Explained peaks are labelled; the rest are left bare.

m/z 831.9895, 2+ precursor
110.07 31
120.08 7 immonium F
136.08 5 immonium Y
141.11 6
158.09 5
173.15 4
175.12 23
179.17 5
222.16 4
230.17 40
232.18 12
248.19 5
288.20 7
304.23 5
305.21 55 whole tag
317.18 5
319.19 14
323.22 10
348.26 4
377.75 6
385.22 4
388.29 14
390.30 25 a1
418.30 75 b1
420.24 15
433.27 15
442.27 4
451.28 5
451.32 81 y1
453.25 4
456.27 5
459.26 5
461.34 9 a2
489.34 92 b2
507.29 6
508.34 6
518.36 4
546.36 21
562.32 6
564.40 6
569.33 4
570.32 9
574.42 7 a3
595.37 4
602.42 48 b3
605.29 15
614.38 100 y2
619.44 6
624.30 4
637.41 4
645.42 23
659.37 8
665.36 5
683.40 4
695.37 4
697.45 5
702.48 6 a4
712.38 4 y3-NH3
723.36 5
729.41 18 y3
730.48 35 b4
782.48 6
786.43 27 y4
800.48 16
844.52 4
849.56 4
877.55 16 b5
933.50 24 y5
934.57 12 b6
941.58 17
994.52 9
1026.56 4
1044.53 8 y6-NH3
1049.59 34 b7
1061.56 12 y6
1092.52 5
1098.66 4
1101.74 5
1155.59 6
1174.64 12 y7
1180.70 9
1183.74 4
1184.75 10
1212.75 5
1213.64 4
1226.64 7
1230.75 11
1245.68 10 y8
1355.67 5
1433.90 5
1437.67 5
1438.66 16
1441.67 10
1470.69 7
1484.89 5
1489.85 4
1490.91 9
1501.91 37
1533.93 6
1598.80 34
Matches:
1. (+304.21)-LAIQFGN(+0.98)YK(+304.21): near certain
Modifications: a TMTpro tag on the N-terminus, deamidation on N7 and a TMTpro tag on K9
Molecular formula: C66[13C]14H125N13[15N]4O20
Share of listed intensity explained: 52%
Backbone bonds with an ion: 8 of 8
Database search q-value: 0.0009

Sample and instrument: Species sampled: Mus musculus. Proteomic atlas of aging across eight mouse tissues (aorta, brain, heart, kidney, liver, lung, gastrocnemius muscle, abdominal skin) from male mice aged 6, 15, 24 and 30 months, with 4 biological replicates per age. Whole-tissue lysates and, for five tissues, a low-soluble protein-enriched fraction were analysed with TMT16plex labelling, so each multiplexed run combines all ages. Sample conditions: strain: C57BL/6J; genotype: wild type; mixed in run: ages 6, 15, 24 and 30 months. Digestion: trypsin. Source instrument: Orbitrap Fusion Lumos.